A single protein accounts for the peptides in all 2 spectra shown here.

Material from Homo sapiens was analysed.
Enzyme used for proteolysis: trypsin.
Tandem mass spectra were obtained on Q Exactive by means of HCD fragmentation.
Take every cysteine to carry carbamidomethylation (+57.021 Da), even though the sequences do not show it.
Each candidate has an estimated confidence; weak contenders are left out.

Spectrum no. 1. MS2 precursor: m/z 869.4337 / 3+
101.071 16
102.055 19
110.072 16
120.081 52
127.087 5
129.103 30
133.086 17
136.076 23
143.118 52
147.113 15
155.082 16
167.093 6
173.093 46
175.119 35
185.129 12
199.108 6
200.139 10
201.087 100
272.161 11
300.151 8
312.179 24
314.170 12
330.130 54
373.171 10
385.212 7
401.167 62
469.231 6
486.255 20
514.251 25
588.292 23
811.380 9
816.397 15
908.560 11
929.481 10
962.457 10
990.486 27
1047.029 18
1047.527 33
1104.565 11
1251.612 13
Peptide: AEEAIIGTDVLQDHNAILDFEHR
Estimated confidence: secure
Could also be: none in contention
Ions assigned:
  101.071 imm(Q)
  102.055 imm(E)
  110.072 imm(H)
  120.081 imm(F)
  173.093 a2
  175.119 y1
  185.129 int AI
  201.087 b2
  272.161 int IGT
  312.179 y2
  314.170 int EAI
  330.130 b3
  373.171 a4
  401.167 b4
  486.255 a5
  514.251 b5
  588.292 y4
  816.397 y6
  929.481 y7
  990.486 y17^2
  1047.029 y18^2
  1047.527 y18^2 iso1
  1251.612 y10

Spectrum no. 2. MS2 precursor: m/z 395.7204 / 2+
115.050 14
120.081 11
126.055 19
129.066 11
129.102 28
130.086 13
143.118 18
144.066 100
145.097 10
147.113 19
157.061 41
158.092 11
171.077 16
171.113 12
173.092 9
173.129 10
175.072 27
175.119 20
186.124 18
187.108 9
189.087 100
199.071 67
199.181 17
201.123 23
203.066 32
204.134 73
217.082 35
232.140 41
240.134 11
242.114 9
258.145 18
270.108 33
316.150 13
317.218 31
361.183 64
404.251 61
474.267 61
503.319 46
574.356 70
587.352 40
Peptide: DTAVSLGK
Estimated confidence: secure
Could also be: none in contention
Ions assigned:
  129.102 y1-18
  130.086 y1-17
  143.118 int AV-28
  145.097 int TA-28
  147.113 y1
  171.113 int AV
  173.092 int TA
  173.129 int SL-28
  186.124 y2-18
  187.108 y2-17
  189.087 a2
  199.071 b2-18
  201.123 int SL
  204.134 y2
  217.082 b2
  240.134 int AVS-18
  258.145 int AVS
  270.108 b3-18
  317.218 y3
  404.251 y4
  503.319 y5
  574.356 y6

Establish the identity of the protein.
Retroviral-like aspartic protease 1 (ASPRV1, Q53RT3).

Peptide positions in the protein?
DTAVSLGK (258-265), AEEAIIGTDVLQDHNAILDFEHR (279-301).

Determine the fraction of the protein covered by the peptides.
31 of 343 residues (9%).